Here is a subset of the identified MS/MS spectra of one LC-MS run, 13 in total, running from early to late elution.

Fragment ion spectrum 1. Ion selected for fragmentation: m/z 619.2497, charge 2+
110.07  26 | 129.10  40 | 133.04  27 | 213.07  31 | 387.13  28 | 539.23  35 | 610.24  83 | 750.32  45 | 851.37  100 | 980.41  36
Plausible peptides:
1) C(+57.02)PETC(+57.02)DNVSR 0.90
Order not fixed by the main ion series: C5-R10
Fragment ions: 750.32 [y6+], 851.37 [y7+ +T], 980.41 [y8+ +E], 539.23 [y9++ +P], 387.13 [b3+ +C(+57.02)PE], 133.04 [a1+], 610.24 [precursor-H2O++]

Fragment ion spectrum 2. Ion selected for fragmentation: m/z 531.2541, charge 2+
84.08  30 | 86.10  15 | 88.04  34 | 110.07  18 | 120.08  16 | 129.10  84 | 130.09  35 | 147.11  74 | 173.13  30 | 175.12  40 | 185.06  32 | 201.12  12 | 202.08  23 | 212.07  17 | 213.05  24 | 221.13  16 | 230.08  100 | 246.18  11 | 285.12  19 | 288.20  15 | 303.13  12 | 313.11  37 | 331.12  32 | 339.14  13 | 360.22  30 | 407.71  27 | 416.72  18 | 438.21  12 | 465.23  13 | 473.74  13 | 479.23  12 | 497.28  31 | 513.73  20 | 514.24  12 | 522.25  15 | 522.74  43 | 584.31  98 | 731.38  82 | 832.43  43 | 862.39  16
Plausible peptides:
1) DNTFSHNVK 0.99
Protein match: Probable enoyl-CoA hydratase, mitochondrial (A0A7M7PYG9); Residues: 108-116; Organism: Nasonia vitripennis; Order not fixed by the main ion series: none
Fragment ions: 147.11 [y1+ +K], 246.18 [y2+ +V], 360.22 [y3+ +N], 497.28 [y4+ +H], 584.31 [y5+ +S], 731.38 [y6+ +F], 832.43 [y7+ +T], 416.72 [y7++], 473.74 [y8++ +N], 230.08 [b2+ +DN], 331.12 [b3+ +T], 129.10 [y1-H2O+], 130.09 [y1-NH3+], 407.71 [y7-H2O++], 465.23 [y8-NH3++], 212.07 [b2-H2O+], 213.05 [b2-NH3+], 313.11 [b3-H2O+], 88.04 [a1+], 202.08 [a2+], 303.13 [a3+], 522.25 [precursor-H2O++], 522.74 [precursor-NH3++], 339.14 [internal SHN], 438.21 [internal SHNV], 84.08 [immonium K-NH3], 110.07 [immonium H], 120.08 [immonium F]

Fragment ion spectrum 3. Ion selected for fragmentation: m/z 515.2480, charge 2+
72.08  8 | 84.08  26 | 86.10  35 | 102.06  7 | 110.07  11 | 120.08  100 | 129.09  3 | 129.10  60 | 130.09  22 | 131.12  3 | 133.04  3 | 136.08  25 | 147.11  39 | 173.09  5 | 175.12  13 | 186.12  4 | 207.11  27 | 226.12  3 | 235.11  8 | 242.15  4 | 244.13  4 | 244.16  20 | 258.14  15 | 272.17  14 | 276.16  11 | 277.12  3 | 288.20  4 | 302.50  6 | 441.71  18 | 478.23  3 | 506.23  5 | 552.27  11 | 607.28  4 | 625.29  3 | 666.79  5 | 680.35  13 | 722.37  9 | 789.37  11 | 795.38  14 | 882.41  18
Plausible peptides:
1) FSDKFEEK 0.99
Order not fixed by the main ion series: none
Fragment ions: 147.11 [y1+ +K], 276.16 [y2+ +E], 552.27 [y4+ +FE], 680.35 [y5+ +K], 795.38 [y6+ +D], 882.41 [y7+ +S], 441.71 [y7++], 235.11 [b2+ +FS], 478.23 [b4+ +DK], 625.29 [b5+ +F], 129.10 [y1-H2O+], 130.09 [y1-NH3+], 258.14 [y2-H2O+], 607.28 [b5-H2O+], 207.11 [a2+], 244.13 [internal DK], 277.12 [internal FE], 84.08 [immonium K-NH3], 102.06 [immonium E], 120.08 [immonium F]

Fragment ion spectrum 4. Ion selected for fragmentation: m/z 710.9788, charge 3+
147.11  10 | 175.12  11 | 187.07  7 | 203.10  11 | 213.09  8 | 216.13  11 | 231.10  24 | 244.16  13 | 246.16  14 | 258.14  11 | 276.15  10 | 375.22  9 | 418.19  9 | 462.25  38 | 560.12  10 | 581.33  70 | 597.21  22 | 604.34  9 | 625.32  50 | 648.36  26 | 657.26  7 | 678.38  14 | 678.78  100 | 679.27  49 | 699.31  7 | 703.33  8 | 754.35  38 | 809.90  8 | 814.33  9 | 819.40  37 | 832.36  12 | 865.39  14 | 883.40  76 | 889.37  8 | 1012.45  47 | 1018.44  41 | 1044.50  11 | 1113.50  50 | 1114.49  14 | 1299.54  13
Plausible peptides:
1) SKDSPSTEGETEEEYSVEK 0.99
Protein match: Heterochromatin protein 1 (100113560, A0A7M7GFS1); Residues: 4-22; Organism: Nasonia vitripennis; Order not fixed by the main ion series: S1-K2, D3-S4, P5-T7, G9-E10
Fragment ions: 147.11 [y1+ +K], 276.15 [y2+ +E], 375.22 [y3+ +V], 462.25 [y4+ +S], 625.32 [y5+ +Y], 754.35 [y6+ +E], 883.40 [y7+ +E], 1012.45 [y8+ +E], 1113.50 [y9+ +T], 1299.54 [y11+ +GE], 216.13 [b2+ +SK], 418.19 [b4+ +DS], 703.33 [b7+ +PST], 832.36 [b8+ +E], 1018.44 [b10+ +GE], 258.14 [y2-H2O+], 865.39 [y7-H2O+], 187.07 [internal EG], 203.10 [internal TE-CO], 213.09 [internal TE-H2O], 231.10 [internal TE]

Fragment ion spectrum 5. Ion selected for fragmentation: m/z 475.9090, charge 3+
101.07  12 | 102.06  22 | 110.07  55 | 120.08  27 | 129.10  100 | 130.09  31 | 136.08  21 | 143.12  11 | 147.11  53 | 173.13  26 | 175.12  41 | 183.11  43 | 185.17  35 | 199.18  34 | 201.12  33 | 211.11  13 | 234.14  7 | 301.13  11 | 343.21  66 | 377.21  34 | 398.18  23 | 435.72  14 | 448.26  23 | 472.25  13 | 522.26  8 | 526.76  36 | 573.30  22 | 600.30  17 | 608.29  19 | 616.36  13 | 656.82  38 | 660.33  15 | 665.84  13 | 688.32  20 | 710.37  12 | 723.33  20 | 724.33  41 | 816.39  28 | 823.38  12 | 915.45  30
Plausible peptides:
1) LPYHVQDTEPAR 0.99
Protein match: N-sulfoglucosamine sulfohydrolase (100119668, A0A7M7GF08); Residues: 225-236; Organism: Nasonia vitripennis; Order not fixed by the main ion series: P10-A11
Fragment ions: 175.12 [y1+ +R], 343.21 [y3+ +PA], 472.25 [y4+ +E], 573.30 [y5+ +T], 688.32 [y6+ +D], 816.39 [y7+ +Q], 915.45 [y8+ +V], 526.76 [y9++ +H], 608.29 [y10++ +Y], 656.82 [y11++ +P], 398.18 [internal PYH], 101.07 [immonium Q], 102.06 [immonium E], 110.07 [immonium H], 136.08 [immonium Y]

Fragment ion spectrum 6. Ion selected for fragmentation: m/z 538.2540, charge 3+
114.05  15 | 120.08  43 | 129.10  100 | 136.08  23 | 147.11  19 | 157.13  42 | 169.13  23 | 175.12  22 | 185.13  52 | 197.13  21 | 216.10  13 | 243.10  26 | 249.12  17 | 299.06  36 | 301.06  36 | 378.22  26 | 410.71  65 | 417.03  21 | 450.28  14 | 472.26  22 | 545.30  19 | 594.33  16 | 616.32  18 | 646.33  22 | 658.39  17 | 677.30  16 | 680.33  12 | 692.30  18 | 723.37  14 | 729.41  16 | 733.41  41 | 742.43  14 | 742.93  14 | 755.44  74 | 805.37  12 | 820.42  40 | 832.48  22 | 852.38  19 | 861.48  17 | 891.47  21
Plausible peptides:
1) M(+15.99)LHSYIGDDDFRK 0.90
Order not fixed by the main ion series: M1-I6, G7-D8, F11-R12
Fragment ions: 147.11 [y1+ +K], 450.28 [y3+ +FR], 680.33 [y5+ +DD], 852.38 [y7+ +GD], 129.10 [y1-H2O+], 197.13 [b2-CH4SO+], 120.08 [immonium F], 136.08 [immonium Y]

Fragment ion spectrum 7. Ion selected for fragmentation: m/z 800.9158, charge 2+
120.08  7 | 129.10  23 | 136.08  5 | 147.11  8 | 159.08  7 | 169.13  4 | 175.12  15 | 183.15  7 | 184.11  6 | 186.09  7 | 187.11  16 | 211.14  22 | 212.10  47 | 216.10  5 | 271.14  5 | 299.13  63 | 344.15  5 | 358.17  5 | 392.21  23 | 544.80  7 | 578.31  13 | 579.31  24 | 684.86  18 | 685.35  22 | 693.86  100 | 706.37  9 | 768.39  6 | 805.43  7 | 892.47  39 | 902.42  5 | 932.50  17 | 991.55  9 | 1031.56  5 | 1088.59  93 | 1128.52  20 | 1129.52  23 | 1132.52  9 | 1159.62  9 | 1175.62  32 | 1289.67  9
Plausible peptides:
1) DVPNSPVSVQSVSTGK 0.99
Order not fixed by the main ion series: D1-V2, S11-V12, S13-G15
Fragment ions: 147.11 [y1+ +K], 392.21 [y4+ +STG], 578.31 [y6+ +SV], 706.37 [y7+ +Q], 805.43 [y8+ +V], 892.47 [y9+ +S], 991.55 [y10+ +V], 1088.59 [y11+ +P], 544.80 [y11++], 1175.62 [y12+ +S], 1289.67 [y13+ +N], 693.86 [y14++ +P], 129.10 [y1-H2O+], 579.31 [y12-H2O++], 684.86 [y14-H2O++], 685.35 [y14-NH3++], 187.11 [a2+], 159.08 [internal TG], 184.11 [internal PN-CO], 212.10 [internal PN], 216.10 [internal QS], 299.13 [internal PNS]

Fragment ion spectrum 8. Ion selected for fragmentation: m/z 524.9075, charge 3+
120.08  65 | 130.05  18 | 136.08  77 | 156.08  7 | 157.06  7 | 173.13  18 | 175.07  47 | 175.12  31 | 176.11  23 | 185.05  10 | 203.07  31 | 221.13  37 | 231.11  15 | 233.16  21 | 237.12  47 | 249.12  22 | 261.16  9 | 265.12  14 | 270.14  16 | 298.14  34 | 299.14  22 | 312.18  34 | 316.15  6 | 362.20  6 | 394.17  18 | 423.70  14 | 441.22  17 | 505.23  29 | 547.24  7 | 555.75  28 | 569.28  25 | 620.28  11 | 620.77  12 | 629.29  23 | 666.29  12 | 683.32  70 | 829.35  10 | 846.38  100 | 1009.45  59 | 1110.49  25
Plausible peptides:
1) DSIFTYYNQEHR 0.99
Protein match: Uncharacterized protein (A0A7M7TCF4); Residues: 102-113; Organism: Nasonia vitripennis; Order not fixed by the main ion series: D1-S2
Fragment ions: 175.12 [y1+ +R], 312.18 [y2+ +H], 441.22 [y3+ +E], 569.28 [y4+ +Q], 683.32 [y5+ +N], 846.38 [y6+ +Y], 423.70 [y6++], 1009.45 [y7+ +Y], 505.23 [y7++], 1110.49 [y8+ +T], 555.75 [y8++], 629.29 [y9++ +F], 203.07 [b2+ +DS], 316.15 [b3+ +I], 666.29 [y5-NH3+], 829.35 [y6-NH3+], 620.28 [y9-H2O++], 620.77 [y9-NH3++], 185.05 [b2-H2O+], 298.14 [b3-H2O+], 175.07 [a2+], 221.13 [internal FT-CO], 231.11 [internal FT-H2O], 233.16 [internal IF-CO], 237.12 [internal TY-CO], 249.12 [internal FT], 261.16 [internal IF], 265.12 [internal TY], 362.20 [internal IFT], 120.08 [immonium F], 136.08 [immonium Y]

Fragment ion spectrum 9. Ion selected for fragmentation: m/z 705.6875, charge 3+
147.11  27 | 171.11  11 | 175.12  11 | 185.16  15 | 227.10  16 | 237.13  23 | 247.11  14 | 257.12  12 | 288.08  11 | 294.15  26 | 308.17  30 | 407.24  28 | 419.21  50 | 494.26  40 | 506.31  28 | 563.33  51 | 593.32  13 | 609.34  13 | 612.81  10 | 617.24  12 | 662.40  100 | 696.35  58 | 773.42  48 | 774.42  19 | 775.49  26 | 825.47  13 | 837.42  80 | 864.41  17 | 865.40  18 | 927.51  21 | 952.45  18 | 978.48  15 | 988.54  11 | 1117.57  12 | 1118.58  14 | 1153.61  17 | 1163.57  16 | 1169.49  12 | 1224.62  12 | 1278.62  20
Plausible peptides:
1) VHAVVGVLGDDTDPM(+15.99)VTVM(+15.99)K 0.99
Protein match: AAA+ ATPase domain-containing protein (A0A7M7LJG5); Residues: 156-175; Organism: Nasonia vitripennis; Order not fixed by the main ion series: V1-H2, G9-T12, P14-M15, T17-V18
Fragment ions: 147.11 [y1+ +K], 294.15 [y2+ +M(+15.99)], 494.26 [y4+ +TV], 593.32 [y5+ +V], 837.42 [y7+ +PM(+15.99)], 419.21 [y7++], 952.45 [y8+ +D], 237.13 [b2+ +VH], 308.17 [b3+ +A], 407.24 [b4+ +V], 506.31 [b5+ +V], 563.33 [b6+ +G], 662.40 [b7+ +V], 775.49 [b8+ +L], 1278.62 [b13+], 773.42 [y7-CH4SO+], 171.11 [internal AV], 288.08 [internal GDD]

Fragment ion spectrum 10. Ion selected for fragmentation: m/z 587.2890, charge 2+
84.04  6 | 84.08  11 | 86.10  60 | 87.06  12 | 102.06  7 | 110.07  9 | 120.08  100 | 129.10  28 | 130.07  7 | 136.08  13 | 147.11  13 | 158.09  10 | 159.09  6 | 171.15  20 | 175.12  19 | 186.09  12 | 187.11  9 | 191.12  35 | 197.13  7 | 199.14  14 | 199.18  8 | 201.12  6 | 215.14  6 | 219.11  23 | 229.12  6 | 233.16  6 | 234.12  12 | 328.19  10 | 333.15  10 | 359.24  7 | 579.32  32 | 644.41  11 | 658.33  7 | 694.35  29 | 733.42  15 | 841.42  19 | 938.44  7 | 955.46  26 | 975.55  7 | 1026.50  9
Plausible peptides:
1) FANFDGYLAR 0.99
Protein match: (S)-2-hydroxy-acid oxidase (100120888, A0A7M7G541); Residues: 182-191; Organism: Nasonia vitripennis; Order not fixed by the main ion series: G6-Y7, L8-A9
Fragment ions: 175.12 [y1+ +R], 359.24 [y3+ +LA], 579.32 [y5+ +GY], 694.35 [y6+ +D], 841.42 [y7+ +F], 955.46 [y8+ +N], 1026.50 [y9+ +A], 219.11 [b2+ +FA], 333.15 [b3+ +N], 158.09 [y1-NH3+], 938.44 [y8-NH3+], 191.12 [a2+], 186.09 [internal AN], 86.10 [immonium L/I], 87.06 [immonium N], 120.08 [immonium F], 136.08 [immonium Y]

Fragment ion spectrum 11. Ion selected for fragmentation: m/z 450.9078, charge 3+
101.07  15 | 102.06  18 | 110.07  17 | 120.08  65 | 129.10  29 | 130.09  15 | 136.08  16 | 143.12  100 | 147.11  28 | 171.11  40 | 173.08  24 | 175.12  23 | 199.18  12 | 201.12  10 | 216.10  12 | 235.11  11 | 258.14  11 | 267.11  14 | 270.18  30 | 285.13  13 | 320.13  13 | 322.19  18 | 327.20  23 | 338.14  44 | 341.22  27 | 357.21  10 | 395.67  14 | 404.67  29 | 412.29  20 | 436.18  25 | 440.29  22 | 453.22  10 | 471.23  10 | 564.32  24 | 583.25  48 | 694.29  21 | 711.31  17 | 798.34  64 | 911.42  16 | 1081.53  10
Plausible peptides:
1) AVVGLISQFC(+57.02)EK 0.99
Protein match: Apolipophorins (100120378, A0A7M7G5E8); Residues: 3210-3221; Organism: Nasonia vitripennis; Order not fixed by the main ion series: A1-V2, C10-E11
Fragment ions: 147.11 [y1+ +K], 436.18 [y3+ +C(+57.02)E], 583.25 [y4+ +F], 711.31 [y5+ +Q], 798.34 [y6+ +S], 911.42 [y7+ +I], 1081.53 [y9+ +GL], 171.11 [b2+ +AV], 270.18 [b3+ +V], 327.20 [b4+ +G], 440.29 [b5+ +L], 129.10 [y1-H2O+], 130.09 [y1-NH3+], 258.14 [y2-H2O+], 694.29 [y5-NH3+], 143.12 [a2+], 412.29 [a5+], 201.12 [internal IS], 216.10 [internal SQ], 101.07 [immonium Q], 102.06 [immonium E], 120.08 [immonium F]

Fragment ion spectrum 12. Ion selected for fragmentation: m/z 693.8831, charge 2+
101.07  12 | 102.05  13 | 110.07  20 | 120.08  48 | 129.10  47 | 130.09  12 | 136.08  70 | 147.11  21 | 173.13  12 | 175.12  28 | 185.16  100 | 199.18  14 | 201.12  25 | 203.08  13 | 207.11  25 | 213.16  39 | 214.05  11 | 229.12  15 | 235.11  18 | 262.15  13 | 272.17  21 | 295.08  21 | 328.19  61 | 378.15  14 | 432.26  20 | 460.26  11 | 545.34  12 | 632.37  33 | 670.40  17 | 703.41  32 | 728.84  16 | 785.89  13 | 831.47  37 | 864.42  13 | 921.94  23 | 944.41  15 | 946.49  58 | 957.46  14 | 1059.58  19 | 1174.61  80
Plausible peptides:
1) VIDLDQASLGLSR 0.99
Protein match: Neprilysin-2 (100115299, A0A7M7H5N6); Residues: 311-323; Organism: Nasonia vitripennis; Order not fixed by the main ion series: V1-I2, G10-L11
Fragment ions: 175.12 [y1+ +R], 262.15 [y2+ +S], 432.26 [y4+ +GL], 545.34 [y5+ +L], 632.37 [y6+ +S], 703.41 [y7+ +A], 831.47 [y8+ +Q], 946.49 [y9+ +D], 1059.58 [y10+ +L], 1174.61 [y11+ +D], 213.16 [b2+ +VI], 328.19 [b3+ +D], 185.16 [a2+], 173.13 [internal SL-CO], 201.12 [internal SL], 229.12 [internal ID], 101.07 [immonium Q]

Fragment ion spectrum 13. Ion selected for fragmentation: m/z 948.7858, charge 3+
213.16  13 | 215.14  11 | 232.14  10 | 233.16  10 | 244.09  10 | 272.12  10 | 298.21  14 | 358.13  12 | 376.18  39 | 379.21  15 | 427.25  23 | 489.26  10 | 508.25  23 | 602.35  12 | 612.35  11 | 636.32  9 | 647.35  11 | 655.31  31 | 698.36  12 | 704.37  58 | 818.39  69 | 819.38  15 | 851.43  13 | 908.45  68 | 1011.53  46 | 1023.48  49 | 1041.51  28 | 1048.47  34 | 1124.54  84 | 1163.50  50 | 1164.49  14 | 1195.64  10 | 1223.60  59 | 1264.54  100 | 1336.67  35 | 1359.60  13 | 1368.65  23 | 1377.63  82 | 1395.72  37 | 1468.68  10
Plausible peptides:
1) IFDLLM(+15.99)YVDQNVLTDTEYFEFGR 0.99
Order not fixed by the main ion series: I1-D3, M6-V8, D9-N11, T16-E17, G22-R23
Fragment ions: 232.14 [y2+ +GR], 379.21 [y3+ +F], 508.25 [y4+ +E], 655.31 [y5+ +F], 818.39 [y6+ +Y], 1048.47 [y8+ +TE], 1163.50 [y9+ +D], 1264.54 [y10+ +T], 1377.63 [y11+ +L], 376.18 [b3+ +IFD], 489.26 [b4+ +L], 602.35 [b5+ +L], 1011.53 [b8+ +M(+15.99)YV], 1368.65 [b11+ +DQN], 1359.60 [y11-H2O+], 233.16 [a2+], 213.16 [internal VL], 215.14 [internal LT], 244.09 [internal DQ], 358.13 [internal DQN]
Probably co-isolated: IALEPSASIEIVGDIIVTDGFGSQSGIR/3 at m/z 948.84, with 298.21 [b3+], 427.25 [b4+], 647.35 [y6+], 704.37 [y7+], 851.43 [y8+], 908.45 [y9+], 1023.48 [y10+], 1223.60 [y12+]

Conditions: The biological material was derived from Nasonia vitripennis. Proteins were digested with trypsin. Data acquired on Q Exactive HF.